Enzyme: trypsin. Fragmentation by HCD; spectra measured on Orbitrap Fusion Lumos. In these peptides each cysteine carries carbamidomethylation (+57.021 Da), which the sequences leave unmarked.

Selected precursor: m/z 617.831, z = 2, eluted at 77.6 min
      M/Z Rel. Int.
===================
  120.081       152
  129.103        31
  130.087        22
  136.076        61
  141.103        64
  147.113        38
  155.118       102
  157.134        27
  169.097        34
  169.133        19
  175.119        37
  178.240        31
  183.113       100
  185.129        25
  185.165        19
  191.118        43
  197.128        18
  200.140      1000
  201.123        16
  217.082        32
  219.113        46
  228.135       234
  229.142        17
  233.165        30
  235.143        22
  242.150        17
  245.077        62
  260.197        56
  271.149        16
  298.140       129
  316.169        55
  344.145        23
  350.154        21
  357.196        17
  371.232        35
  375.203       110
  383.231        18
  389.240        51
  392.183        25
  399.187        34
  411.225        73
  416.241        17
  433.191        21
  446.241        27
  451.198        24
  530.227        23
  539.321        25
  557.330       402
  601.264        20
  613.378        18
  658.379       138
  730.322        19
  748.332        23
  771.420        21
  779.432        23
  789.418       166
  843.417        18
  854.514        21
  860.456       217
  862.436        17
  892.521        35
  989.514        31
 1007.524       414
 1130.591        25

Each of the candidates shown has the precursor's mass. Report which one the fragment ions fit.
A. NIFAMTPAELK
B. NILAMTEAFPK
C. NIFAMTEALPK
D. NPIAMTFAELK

Candidate A: NIFAMTPAELK. Match counts for b and y ions: 11 for A, 3 for B, 9 for C and 3 for D.

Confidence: high, 99%
Marked peaks:
- y1, 147.113
- y2, 260.197
- y3, 389.240
- y5, 557.330
- y6, 658.379
- y7, 789.418
- y8, 860.456
- y9, 1007.524
- b2, 228.135
- b3, 375.203
- b4, 446.241
- y1-H2O, 129.103
- y1-NH3, 130.087
- y3-H2O, 371.232
- y5-H2O, 539.321
- y9-H2O, 989.514
- b3-H2O, 357.196
- a2, 200.140
- int(PA-CO), 141.103
- int(PA), 169.097
- int(FA-CO), 191.118
- int(FA), 219.113
- int(PAE), 298.140
- int(FAM), 350.154
- int(TPAE), 399.187
- int(PAEL), 411.225
- int(FAMT), 451.198
- imm(F), 120.081